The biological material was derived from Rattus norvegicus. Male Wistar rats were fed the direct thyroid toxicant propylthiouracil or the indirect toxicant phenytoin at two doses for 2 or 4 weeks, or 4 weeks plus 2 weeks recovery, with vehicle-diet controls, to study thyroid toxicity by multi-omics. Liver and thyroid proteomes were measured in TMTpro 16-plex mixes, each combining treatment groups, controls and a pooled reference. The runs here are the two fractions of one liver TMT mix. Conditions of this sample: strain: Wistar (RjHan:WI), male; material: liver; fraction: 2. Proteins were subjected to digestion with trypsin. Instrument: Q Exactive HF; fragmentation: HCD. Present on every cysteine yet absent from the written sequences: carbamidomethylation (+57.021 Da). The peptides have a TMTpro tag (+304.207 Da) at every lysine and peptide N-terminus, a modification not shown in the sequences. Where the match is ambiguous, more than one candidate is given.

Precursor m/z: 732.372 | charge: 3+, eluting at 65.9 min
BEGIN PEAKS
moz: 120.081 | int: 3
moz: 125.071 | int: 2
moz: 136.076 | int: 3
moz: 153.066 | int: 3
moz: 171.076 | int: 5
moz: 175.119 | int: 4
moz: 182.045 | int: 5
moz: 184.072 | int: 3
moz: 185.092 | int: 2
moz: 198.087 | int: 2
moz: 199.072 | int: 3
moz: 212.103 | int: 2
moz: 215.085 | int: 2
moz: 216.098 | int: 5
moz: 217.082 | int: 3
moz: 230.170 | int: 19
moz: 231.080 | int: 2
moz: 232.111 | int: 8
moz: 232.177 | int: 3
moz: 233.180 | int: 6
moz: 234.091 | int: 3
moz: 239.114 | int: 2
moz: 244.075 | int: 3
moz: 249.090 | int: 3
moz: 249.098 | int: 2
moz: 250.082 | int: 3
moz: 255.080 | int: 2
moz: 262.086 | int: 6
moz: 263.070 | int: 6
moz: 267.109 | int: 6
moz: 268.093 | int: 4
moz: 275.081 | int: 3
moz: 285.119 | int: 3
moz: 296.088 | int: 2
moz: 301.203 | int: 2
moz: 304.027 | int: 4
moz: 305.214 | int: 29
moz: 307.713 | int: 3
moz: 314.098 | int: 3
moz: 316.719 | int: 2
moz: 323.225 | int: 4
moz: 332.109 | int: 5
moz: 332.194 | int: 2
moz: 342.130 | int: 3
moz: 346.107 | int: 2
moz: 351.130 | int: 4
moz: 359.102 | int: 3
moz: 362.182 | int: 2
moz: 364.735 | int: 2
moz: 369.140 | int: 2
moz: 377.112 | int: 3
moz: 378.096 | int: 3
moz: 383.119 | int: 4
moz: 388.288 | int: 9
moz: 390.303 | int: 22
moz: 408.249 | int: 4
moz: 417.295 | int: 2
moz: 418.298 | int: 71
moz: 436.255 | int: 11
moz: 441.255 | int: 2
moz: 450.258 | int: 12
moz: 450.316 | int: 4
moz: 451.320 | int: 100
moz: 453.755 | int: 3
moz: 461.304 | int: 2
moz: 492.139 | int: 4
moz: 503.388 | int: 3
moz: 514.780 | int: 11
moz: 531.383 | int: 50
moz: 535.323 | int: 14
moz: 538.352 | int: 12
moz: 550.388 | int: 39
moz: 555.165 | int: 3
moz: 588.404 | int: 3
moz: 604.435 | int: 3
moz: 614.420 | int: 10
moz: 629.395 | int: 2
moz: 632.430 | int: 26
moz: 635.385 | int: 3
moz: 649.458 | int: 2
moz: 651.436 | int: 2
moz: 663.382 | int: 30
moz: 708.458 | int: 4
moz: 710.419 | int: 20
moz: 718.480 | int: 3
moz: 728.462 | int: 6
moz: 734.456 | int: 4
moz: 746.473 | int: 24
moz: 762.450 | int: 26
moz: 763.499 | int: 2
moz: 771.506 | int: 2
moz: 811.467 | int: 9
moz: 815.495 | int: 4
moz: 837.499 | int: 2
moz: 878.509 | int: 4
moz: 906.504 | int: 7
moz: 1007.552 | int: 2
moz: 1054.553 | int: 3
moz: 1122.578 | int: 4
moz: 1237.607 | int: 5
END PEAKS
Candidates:
* ILTNCTDDM[Oxidation]TCVK - confident, 99%
Mods: oxidation on M9
Backbone bonds with an ion: 12 of 12
Source protein: 4-trimethylaminobutyraldehyde dehydrogenase (Aldh9a1, Q9JLJ3)
Location: 377-389
Neutral mass: 2194.094 Da
Cleavage: one end was not made by the enzyme
Residues whose order the peaks leave open: none
Explained peaks: y1 451.32 | b1 418.30 | b2 531.38 | y2 550.39 | tag ion 305.21 | b3 632.43 | b4 746.47 | a1 390.30 | y3 710.42 | b3-18 614.42 | y4 811.47 | b5 906.50 | internal DM[Oxidation] 263.07 | b4-18 728.46 | internal CT 262.09 | b8 1237.61 | internal TN 216.10 | internal TDD 332.11 | b7 1122.58 | a5 878.51 | internal CTDD 492.14 | internal NC 275.08 | internal TDD-18 314.10 | internal TD-18 199.07 | a4 718.48 | internal DDM[Oxidation] 378.10 | internal CT-18 244.08 | a2 503.39 | internal TD 217.08 | internal CT-28 234.09 | internal M[Oxidation]T 249.09 | internal CTD 377.11 | a3 604.44 | internal CTD-18 359.10 | internal M[Oxidation]T-18 231.08 | internal TN-18 198.09 | b6 1007.55